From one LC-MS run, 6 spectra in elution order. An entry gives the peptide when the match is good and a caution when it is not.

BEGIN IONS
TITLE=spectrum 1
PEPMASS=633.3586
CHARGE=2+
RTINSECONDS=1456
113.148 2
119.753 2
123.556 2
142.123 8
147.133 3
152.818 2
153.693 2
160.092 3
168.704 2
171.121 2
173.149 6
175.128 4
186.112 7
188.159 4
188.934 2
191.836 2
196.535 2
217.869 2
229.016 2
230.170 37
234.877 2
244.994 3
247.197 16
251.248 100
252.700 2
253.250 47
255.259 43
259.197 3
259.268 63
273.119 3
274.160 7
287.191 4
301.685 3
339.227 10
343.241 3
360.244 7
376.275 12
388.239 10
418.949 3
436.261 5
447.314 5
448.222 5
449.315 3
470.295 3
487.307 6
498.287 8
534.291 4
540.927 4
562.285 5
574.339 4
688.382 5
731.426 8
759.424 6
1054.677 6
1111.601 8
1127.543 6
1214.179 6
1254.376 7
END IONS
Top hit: no confident match

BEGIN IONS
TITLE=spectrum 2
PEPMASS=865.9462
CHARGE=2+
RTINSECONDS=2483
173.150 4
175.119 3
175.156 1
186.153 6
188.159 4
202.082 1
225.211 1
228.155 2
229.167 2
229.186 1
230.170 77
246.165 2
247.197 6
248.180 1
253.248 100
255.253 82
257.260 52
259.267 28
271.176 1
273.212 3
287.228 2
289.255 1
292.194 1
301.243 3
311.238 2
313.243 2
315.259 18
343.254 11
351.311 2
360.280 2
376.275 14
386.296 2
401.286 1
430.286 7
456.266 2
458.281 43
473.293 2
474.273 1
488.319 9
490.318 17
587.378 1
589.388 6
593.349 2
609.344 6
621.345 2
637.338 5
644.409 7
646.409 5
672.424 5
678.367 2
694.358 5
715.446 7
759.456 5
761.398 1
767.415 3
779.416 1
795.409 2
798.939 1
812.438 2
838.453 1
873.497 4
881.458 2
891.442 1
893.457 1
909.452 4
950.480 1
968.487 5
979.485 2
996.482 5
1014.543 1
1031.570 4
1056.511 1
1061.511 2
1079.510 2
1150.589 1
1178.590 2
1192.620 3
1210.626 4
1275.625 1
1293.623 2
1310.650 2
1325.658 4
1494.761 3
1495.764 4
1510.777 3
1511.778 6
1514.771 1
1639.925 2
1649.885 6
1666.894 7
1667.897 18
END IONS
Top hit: unassigned

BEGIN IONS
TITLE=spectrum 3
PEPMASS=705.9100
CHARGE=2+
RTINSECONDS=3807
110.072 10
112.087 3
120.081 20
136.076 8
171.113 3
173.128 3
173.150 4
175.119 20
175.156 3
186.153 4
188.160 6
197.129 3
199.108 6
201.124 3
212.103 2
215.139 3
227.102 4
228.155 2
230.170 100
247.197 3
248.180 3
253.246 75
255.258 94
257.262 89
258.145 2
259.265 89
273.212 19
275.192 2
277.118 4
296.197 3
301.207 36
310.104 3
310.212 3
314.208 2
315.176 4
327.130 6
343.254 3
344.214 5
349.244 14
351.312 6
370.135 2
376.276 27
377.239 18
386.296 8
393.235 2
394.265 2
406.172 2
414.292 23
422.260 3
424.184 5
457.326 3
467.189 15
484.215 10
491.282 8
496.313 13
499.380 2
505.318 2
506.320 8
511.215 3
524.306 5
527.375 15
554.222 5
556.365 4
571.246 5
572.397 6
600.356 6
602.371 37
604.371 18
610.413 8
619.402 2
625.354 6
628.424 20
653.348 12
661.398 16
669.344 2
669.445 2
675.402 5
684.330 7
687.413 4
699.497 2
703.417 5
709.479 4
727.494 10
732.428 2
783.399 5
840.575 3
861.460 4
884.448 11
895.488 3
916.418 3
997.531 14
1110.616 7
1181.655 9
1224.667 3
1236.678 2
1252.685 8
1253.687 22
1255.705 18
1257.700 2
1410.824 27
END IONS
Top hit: unidentified

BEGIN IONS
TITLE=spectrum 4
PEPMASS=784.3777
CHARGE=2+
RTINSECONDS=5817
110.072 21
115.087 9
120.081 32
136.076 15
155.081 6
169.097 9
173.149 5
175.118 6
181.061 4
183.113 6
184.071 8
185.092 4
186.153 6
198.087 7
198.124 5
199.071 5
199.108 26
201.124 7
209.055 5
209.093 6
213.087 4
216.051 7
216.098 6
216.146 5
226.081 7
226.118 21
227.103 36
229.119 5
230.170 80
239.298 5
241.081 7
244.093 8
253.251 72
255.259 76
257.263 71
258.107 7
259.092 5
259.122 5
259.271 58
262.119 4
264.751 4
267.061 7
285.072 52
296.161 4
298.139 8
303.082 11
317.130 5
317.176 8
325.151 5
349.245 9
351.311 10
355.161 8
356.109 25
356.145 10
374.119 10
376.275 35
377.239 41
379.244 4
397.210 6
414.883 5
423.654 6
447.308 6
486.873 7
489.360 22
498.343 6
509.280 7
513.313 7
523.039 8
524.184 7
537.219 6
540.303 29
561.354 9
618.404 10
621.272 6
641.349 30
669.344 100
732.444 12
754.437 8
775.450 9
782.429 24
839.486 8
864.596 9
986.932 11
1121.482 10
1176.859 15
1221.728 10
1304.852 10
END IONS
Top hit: unidentified

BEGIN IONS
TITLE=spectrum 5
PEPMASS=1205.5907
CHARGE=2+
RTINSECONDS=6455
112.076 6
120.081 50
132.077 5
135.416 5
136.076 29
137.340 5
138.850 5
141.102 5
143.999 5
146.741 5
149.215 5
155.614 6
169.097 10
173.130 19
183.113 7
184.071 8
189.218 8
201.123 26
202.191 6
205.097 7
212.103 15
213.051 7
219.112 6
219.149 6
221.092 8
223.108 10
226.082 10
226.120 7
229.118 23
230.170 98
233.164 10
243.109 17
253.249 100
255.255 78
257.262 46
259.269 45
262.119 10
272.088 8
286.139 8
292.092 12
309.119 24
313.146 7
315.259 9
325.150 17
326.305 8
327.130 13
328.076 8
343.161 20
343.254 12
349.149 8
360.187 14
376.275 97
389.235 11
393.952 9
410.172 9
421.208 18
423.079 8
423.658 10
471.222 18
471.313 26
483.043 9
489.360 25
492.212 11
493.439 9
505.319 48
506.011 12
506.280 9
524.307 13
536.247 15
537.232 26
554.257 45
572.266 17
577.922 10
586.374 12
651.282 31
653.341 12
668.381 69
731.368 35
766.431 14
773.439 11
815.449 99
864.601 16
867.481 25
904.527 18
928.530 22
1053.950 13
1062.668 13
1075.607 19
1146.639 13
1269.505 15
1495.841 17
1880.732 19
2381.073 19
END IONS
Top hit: no reliable match

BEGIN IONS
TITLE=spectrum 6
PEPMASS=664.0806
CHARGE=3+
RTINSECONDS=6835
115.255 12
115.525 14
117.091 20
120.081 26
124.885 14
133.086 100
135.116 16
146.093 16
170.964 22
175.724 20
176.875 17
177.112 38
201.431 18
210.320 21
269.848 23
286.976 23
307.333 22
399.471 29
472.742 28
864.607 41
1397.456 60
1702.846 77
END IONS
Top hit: none found

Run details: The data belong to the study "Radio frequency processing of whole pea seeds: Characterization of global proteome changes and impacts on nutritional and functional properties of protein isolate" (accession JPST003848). Sample organism: Lathyrus oleraceus subsp. oleraceus. Sample details: material: seed protein isolate. Enzyme used for proteolysis: trypsin. MS used: Q Exactive.